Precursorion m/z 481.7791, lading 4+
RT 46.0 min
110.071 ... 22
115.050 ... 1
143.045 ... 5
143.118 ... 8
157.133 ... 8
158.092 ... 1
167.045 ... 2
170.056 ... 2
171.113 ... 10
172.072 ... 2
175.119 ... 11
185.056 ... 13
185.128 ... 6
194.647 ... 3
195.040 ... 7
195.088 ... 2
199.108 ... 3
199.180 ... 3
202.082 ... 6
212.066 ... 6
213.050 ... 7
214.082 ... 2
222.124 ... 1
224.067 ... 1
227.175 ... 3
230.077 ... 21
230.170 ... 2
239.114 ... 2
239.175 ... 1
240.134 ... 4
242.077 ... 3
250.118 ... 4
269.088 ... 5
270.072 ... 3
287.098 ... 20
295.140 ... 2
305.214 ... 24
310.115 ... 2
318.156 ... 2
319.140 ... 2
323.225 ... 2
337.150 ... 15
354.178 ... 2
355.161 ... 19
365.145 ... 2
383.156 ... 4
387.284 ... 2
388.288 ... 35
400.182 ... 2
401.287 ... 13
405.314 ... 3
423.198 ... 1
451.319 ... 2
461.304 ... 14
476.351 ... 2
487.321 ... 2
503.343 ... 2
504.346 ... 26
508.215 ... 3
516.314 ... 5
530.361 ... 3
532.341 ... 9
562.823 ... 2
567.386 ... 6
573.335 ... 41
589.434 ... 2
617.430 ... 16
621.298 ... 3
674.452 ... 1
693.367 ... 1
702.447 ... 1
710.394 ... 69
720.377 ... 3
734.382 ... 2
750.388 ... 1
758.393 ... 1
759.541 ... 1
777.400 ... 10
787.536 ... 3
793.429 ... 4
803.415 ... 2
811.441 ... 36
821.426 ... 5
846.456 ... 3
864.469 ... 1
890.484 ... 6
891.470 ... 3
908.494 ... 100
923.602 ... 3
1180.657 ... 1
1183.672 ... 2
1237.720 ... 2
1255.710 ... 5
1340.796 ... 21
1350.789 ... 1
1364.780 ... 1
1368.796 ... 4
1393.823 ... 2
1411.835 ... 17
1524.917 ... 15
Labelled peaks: 110.07 -> imm. H, 143.12 -> internal-GL-CO, 157.13 -> internal-LA-CO, 158.09 -> y1-NH3, 171.11 -> internal-GL, 172.07 -> internal-NG, 175.12 -> y1, 185.13 -> internal-LA, 195.09 -> internal-HG, 199.11 -> internal-PT, 199.18 -> internal-LL-CO, 202.08 -> a2, 212.07 -> b2-H2O, 213.05 -> b2-NH3, 227.18 -> internal-LL, 230.08 -> b2, 239.11 -> internal-TH, 269.09 -> b3-H2O, 270.07 -> b3-NH3, 287.10 -> b3, 305.21 -> tag ion, 310.12 -> internal-HGD, 383.16 -> b4-NH3, 400.18 -> b4, 401.29 -> y3, 423.20 -> internal-HGDI, 476.35 -> internal-AK[+304.2071]-CO, 504.35 -> internal-AK[+304.2071], 508.22 -> internal-PTHGD, 516.31 -> y4, 530.36 -> internal-K[+304.2071]P, 573.34 -> y5, 617.43 -> internal-LAK[+304.2071], 621.30 -> internal-PTHGDI, 693.37 -> y6-NH3, 702.45 -> internal-AK[+304.2071]PT, 710.39 -> y6, 793.43 -> y7-H2O, 811.44 -> y7, 890.48 -> y8-H2O, 891.47 -> y8-NH3, 908.49 -> y8, 1340.80 -> y9, 1393.82 -> y10-H2O, 1411.84 -> y10, 1524.92 -> y11
Candidates, best first:
1. DNGLLAK[+304.2071]PTHGDIIR - 99%
PTMs: a TMTpro tag on K7; Mass error: +0.5 ppm; Protein match: Ornithine aminotransferase, mitochondrial (Oat, P04182); Taxon: Rattus norvegicus; Neutral mass: 1923.087 Da; Residues whose order the peaks leave open: D1-N2

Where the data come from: The sample was prepared from Rattus norvegicus. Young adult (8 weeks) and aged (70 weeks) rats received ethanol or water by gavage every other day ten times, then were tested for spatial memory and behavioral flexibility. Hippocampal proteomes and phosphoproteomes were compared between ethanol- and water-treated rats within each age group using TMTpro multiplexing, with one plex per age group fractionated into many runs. Sample details: material: hippocampus; time: young adult (8 weeks old at start); tmt mix: ethanol gavage and water gavage rats; fraction: 21. Digested with trypsin. Instrument for these spectra: Q Exactive HF.